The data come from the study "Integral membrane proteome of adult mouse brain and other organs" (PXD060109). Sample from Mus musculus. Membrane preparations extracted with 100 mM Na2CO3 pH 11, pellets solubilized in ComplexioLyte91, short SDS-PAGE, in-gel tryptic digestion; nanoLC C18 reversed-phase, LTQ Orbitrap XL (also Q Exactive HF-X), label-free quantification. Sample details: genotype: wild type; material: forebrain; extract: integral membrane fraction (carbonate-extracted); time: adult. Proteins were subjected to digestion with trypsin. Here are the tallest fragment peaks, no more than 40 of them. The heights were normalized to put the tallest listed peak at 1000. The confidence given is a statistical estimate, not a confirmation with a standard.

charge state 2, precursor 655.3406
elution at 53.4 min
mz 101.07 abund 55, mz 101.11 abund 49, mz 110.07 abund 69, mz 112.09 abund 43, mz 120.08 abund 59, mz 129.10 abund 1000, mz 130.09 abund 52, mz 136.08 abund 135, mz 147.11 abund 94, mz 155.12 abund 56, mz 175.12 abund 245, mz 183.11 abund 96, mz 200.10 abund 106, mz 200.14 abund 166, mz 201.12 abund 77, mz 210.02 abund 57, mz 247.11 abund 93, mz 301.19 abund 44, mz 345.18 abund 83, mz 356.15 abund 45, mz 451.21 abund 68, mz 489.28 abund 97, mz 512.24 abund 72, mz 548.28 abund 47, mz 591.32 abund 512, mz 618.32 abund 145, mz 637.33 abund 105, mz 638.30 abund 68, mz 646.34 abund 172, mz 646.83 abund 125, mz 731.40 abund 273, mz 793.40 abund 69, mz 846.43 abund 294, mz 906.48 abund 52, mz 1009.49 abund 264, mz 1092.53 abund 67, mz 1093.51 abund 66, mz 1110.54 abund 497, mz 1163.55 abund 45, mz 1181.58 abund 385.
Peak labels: 175.12 is y1 +R | 489.28 is y4 +VNT | 618.32 is y5 +E | 731.40 is y6 +I | 846.43 is y7 +D | 1009.49 is y8 +Y | 1110.54 is y9 +T | 1181.58 is y10 +A | 200.14 is b2 +KA | 301.19 is b3 +T | 1092.53 is y9-H2O | 1093.51 is y9-NH3 | 183.11 is b2-NH3 | 101.11 is a1 | 646.34 is p-H2O 2+ | 646.83 is p-NH3 2+ | 112.09 is Imm-R-NH3 | 136.08 is Imm-Y
Call: KATYDIEVNTR - very high, 99%
Modified residues: none
Bonds covered: 8 of 10
Neutral mass: 1308.667 Da